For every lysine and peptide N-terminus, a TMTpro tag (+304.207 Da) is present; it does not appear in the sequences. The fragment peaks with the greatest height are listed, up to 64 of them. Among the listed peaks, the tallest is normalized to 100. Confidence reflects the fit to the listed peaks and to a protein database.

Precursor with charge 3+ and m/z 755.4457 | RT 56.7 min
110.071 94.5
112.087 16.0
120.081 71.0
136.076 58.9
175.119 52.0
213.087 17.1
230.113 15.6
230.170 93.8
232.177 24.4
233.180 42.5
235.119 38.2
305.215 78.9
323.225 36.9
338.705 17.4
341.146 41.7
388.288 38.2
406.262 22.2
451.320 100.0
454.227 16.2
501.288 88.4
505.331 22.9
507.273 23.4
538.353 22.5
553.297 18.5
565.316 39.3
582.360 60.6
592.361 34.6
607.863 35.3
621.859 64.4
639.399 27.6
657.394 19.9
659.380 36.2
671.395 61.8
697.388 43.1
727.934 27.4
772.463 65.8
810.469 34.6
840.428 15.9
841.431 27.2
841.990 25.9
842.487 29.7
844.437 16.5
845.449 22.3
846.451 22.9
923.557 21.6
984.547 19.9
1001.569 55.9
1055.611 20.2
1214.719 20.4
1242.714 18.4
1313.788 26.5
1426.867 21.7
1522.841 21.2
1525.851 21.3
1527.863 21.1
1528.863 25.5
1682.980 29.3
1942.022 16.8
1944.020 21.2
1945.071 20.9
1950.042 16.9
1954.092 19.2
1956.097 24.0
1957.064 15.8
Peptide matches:
#1 GTGRIPDQLVILDMK	99%
PTMs: only the fixed ones; Precursor error: -2.9 ppm; Share of listed intensity explained: 46%; Backbone bonds with an ion: 9 of 14; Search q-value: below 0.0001; Protein match: Transmembrane emp24 domain-containing protein 10 (TMED10, P49755); Location: 113-127; Observed mass: 2263.315 Da
Peak labels: R-NH3 immonium 112.087 | intact tag 305.215 | b(4)++ 338.705 | internal-PDQ 341.146 | y(1) 451.320 | internal-IPDQ 454.227 | b(7)++ 501.288 | internal-PDQLV 553.297 | b(8)++ 565.316 | y(2) 582.360 | b(9)++ 621.859 | b(4)-NH3 659.380 | b(10)++ 671.395 | y(3) 697.388 | b(11)++ 727.934 | b(5)-NH3 772.463 | y(4) 810.469 | b(13)++ 841.990 | b(13)++ iso1 842.487 | y(5) 923.557 | b(7)-NH3 984.547 | b(7) 1001.569 | a(9) 1214.719 | b(9) 1242.714 | b(13) 1682.980

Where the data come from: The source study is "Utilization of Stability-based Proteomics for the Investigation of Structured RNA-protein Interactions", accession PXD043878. Organism(s): Homo sapiens. Sample conditions: strain: LNCaP; material: nuclear lysate. The digestion used trypsin. Tandem mass spectra were obtained on Orbitrap Exploris 480 by means of HCD fragmentation.